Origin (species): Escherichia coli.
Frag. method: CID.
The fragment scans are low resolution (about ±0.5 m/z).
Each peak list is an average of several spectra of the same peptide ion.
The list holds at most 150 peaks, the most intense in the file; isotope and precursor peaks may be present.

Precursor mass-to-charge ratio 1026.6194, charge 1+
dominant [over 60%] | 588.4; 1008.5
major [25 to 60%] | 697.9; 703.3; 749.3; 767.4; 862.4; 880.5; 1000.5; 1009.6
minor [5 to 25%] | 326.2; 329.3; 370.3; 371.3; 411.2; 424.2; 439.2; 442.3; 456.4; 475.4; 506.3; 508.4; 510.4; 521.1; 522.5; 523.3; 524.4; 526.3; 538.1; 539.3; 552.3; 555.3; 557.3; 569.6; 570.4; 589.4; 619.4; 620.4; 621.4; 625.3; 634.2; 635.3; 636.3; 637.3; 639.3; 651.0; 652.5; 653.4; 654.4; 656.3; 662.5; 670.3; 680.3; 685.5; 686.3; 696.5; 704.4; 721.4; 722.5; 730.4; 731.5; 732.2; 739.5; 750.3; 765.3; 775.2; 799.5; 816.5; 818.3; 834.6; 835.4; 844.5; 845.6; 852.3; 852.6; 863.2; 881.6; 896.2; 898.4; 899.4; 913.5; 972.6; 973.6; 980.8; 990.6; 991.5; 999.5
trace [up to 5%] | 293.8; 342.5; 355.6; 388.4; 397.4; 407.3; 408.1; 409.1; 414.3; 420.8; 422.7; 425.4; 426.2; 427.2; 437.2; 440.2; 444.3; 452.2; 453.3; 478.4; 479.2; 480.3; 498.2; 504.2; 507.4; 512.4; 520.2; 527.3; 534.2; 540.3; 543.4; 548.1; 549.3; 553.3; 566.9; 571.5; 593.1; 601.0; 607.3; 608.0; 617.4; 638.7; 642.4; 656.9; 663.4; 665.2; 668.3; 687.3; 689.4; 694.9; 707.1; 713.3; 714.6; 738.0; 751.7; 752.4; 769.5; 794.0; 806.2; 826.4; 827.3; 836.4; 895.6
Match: LPIDLSQLK
Confidence in the match: 99%
Close rivals: -
Modified residues: none; Formula: C47H83N11O14; Matched intensity: 34%; Bond coverage: 7 of 8; Protein match: Cysteine desulfurase IscS (iscS, P0A6B7); Protein positions: 188-196
Fragment ions: 1008.5 -> precursor-H2O; 588.4 -> y(5); 767.4 -> b(7); 703.3 -> y(6); 749.3 -> b(7)-H2O; 880.5 -> b(8); 862.4 -> b(8)-H2O; 439.2 -> b(4); 913.5 -> y(8); 552.3 -> b(5); 589.4 -> y(5) iso1; 816.5 -> y(7); 750.3 -> b(7)-H2O iso1; 621.4 -> b(6)-H2O; 704.4 -> y(6) iso1; 881.6 -> b(8) iso1; 440.2 -> b(4) iso1; 553.3 -> b(5) iso1